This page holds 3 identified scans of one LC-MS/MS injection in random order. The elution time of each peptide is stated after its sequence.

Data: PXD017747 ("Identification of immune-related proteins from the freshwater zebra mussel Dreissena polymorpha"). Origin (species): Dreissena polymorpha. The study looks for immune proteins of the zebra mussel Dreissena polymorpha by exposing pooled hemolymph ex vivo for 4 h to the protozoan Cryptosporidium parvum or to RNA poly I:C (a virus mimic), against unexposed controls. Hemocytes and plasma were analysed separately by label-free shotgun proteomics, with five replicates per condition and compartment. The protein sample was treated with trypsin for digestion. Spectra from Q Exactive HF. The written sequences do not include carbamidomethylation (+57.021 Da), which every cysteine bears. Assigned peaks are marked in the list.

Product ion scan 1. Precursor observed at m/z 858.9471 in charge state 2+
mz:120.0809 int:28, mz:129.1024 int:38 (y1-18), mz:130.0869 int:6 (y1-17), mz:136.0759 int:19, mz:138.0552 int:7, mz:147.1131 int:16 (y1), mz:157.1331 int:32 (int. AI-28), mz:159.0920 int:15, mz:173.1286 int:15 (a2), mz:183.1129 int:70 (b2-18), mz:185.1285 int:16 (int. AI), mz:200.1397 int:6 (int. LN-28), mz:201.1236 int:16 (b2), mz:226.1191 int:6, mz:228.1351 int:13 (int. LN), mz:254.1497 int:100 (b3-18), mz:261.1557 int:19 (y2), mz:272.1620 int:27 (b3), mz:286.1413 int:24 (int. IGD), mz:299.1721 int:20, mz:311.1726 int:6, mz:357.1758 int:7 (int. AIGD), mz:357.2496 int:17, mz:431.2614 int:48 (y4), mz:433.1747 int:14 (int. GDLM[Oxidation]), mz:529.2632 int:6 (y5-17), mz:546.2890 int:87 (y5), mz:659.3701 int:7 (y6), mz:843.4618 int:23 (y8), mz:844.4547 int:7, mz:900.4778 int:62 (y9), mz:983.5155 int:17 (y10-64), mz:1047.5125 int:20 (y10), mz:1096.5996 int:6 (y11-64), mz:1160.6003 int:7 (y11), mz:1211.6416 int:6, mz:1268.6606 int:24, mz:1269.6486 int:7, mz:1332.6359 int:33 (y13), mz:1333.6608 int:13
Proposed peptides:
  VTAIGDLM[Oxidation]GPSIN[Deamidated]GLNK (confidence 98%)
Retention time: 67.7 min

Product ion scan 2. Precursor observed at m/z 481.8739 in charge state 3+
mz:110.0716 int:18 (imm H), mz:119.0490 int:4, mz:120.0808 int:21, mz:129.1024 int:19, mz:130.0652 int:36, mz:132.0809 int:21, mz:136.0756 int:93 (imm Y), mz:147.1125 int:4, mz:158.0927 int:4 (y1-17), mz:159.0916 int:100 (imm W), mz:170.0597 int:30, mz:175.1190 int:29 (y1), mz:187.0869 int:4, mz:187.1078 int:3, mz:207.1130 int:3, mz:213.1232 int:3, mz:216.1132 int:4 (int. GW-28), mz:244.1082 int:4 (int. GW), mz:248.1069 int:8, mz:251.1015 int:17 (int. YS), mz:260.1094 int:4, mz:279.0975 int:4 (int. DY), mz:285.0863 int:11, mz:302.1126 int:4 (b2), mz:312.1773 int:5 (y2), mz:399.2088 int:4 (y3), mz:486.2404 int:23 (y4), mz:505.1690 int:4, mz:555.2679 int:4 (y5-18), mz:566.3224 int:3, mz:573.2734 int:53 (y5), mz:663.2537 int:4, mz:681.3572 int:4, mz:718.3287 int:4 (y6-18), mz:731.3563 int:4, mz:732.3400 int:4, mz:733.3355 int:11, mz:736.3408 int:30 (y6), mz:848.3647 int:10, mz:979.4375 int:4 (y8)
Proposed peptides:
  WDYGWYSSSHR (confidence 99%)
Retention time: 53.6 min

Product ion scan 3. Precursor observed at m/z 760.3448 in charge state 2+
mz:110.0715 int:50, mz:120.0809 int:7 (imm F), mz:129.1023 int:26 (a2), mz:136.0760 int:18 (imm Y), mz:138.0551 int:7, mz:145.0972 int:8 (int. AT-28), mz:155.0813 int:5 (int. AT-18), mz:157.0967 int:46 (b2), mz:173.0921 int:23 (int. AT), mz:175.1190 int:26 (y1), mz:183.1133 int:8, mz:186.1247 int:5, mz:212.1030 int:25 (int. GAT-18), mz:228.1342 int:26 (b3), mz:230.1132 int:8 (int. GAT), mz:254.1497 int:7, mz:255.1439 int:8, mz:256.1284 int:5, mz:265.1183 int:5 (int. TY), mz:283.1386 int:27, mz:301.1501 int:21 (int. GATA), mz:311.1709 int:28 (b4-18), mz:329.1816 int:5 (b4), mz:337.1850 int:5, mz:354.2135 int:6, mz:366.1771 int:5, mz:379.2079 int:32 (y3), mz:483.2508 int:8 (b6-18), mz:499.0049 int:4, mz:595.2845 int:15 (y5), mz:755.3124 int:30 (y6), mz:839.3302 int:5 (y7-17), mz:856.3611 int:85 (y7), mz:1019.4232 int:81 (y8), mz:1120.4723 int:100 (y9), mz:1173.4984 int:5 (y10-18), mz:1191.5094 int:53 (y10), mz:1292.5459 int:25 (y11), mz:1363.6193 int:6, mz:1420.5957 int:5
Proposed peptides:
  VGATATYTCSEGFR (confidence 99%)
Retention time: 42.4 min